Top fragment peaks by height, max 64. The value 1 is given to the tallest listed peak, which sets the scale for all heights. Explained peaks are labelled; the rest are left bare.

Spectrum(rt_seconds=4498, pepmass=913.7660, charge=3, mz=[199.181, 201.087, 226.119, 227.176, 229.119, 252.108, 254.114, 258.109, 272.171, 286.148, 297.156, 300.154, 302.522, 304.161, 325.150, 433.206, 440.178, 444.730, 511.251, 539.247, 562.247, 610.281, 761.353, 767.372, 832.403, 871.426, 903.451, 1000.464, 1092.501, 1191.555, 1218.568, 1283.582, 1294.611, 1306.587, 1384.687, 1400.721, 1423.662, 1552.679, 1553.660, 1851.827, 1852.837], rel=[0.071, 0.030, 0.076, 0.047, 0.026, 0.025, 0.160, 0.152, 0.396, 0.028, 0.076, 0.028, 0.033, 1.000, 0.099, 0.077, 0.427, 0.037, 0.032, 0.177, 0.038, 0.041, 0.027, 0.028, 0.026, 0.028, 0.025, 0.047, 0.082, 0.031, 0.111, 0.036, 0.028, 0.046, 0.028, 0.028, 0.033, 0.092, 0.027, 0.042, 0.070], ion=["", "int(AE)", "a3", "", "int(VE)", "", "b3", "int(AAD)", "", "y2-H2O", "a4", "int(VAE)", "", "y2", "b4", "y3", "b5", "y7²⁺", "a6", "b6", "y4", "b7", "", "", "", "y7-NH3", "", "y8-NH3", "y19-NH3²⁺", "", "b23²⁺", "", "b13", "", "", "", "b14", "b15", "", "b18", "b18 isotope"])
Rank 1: (-17.03)-QAAADVAEAQAREEEAVEAVREEER
How sure: very strong, 99%
Could also be: none in contention
Mods: cyclisation to pyroglutamate on the N-terminus
Elemental formula: C111H179N35O46
Precursor mass error: +0.7 ppm
Matched intensity: 78%
Backbone bonds with an ion: 12 of 24
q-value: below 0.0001

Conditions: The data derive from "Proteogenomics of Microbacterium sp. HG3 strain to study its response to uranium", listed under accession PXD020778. The biological material was derived from Microbacterium sp. Sample conditions: strain: HG3. Peptides were produced with trypsin as the protease. Instrument of acquisition: Q Exactive HF.